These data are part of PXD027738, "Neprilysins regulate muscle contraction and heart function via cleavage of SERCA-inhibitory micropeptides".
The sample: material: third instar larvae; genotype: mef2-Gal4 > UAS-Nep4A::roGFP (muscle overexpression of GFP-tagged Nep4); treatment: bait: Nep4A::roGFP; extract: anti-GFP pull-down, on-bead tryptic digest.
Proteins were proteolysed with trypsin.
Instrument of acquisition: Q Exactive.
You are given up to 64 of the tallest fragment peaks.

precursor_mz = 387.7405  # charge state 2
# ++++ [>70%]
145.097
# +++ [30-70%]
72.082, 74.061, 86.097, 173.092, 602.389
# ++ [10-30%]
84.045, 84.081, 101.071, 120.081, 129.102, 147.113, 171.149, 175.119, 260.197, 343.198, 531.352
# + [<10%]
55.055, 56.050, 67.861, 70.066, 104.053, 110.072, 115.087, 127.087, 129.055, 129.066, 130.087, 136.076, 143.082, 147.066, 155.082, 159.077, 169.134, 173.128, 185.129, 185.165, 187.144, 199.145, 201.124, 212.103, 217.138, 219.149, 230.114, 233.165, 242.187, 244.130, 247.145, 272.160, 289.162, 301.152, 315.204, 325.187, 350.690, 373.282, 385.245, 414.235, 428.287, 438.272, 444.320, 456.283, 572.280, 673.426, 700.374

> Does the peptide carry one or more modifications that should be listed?
No, none.

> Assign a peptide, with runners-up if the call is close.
{"TAASALLK": "99%"}

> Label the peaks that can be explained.
m/z 74.06: a1
m/z 84.08: K-NH3 immonium
m/z 86.10: L/I immonium
m/z 115.09: internal-AA-CO
m/z 129.10: y1-H2O
m/z 130.09: y1-NH3
m/z 143.08: internal-AA
m/z 145.10: a2
m/z 147.11: y1
m/z 155.08: b2-H2O
m/z 159.08: internal-AS
m/z 173.09: b2
m/z 185.13: internal-AL
m/z 212.10: internal-AAS-H2O
m/z 230.11: internal-AAS
m/z 242.19: y2-H2O
m/z 244.13: b3
m/z 260.20: y2
m/z 272.16: internal-SAL
m/z 301.15: internal-AASA
m/z 343.20: internal-ASAL
m/z 373.28: y3
m/z 385.25: internal-SALL
m/z 444.32: y4
m/z 531.35: y5
m/z 602.39: y6
m/z 673.43: y7

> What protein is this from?
Signal recognition particle subunit SRP72 (Srp72, Q5BHY9), residues 417 to 424.

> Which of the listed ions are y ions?
y1, y2, y3, y4, y5, y6 and y7.

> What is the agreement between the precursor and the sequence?
Compared with the calculated m/z (387.7396), the error amounts to +2.2 ppm.

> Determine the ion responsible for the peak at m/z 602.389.
The signal at m/z 602.389 is annotated y6: the last 6 residues (ASALLK), charge 1+.